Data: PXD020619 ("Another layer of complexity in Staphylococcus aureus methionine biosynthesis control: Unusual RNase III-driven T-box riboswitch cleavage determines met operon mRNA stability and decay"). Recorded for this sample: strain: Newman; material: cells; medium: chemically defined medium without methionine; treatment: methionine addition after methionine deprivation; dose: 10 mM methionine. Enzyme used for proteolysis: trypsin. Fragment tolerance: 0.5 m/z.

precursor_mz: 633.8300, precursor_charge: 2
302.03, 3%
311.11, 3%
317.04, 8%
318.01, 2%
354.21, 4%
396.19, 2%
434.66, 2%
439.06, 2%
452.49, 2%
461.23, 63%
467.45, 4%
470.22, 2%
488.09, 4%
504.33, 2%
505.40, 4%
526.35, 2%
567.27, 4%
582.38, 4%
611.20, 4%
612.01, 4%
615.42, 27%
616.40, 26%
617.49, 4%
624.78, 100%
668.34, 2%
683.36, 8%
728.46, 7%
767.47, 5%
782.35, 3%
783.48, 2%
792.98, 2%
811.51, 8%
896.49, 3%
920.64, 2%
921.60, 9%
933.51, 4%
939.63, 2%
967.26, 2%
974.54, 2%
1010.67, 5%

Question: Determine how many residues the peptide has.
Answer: It contains 11 residues.

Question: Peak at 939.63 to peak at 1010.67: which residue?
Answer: Difference 71.04, in line with alanine (A) (residue mass 71.04).

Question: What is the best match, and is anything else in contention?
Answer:
1) QQAQQTDIAQK(+8), probability 99%

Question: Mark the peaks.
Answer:
624.78	precursor-H2O(2+)
461.23	y8-H2O(2+)
921.60	y8-H2O
683.36	y6
811.51	y7
1010.67	y9
567.27	b5-NH3
354.21	y3
582.38	y5
467.45	y4
896.49	b8-NH3
311.11	b3-NH3
782.35	b7-H2O
939.63	y8
668.34	b6-NH3